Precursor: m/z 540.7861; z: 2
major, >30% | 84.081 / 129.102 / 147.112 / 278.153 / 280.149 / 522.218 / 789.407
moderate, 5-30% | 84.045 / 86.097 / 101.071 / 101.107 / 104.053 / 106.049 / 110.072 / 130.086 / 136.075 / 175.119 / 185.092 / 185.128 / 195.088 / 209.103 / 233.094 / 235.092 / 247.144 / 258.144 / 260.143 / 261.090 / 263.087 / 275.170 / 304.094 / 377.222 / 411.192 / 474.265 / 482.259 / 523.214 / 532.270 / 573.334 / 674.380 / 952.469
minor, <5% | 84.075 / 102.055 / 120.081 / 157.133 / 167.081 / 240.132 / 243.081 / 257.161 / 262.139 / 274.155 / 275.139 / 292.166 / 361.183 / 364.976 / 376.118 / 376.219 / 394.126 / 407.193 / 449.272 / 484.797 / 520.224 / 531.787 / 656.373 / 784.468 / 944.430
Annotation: 175.119 (y1) | 361.183 (y3) | 474.265 (y4) | 573.334 (y5) | 674.380 (y6) | 789.407 (y7) | 952.469 (y8) | 292.166 (b2) | 407.193 (b3) | 656.373 (y6-H2O) | 274.155 (b2-H2O) | 275.139 (b2-NH3) | 101.107 (a1) | 531.787 (prec-H2O^2) | 532.270 (prec-NH3^2) | 84.045 (imm(E-H2O)) | 84.081 (imm(K-NH3)) | 86.097 (imm(L/I)) | 102.055 (imm(E)) | 136.075 (imm(Y))
First choice: KYDTVLGER
How sure: almost certain
Molecular formula: C47H77N13O16
Intensity explained: 30%
Bond coverage: 7 of 8
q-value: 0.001
Observed mass: 1079.558 Da
Order taken from the database: G7-E8

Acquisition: The sample was sourced from Maribacter sp. MAR_2009_72. The sample: strain: MAR_2009_72 (DSM 29384); material: cells; medium: HaHa_100V with 0.3 g/L casamino acids; treatment: galactose; dose: 2 g/L; time: harvest at OD600 0.25. Proteins were subjected to digestion with trypsin. Note that the data were acquired on Q Exactive HF with HCD fragmentation.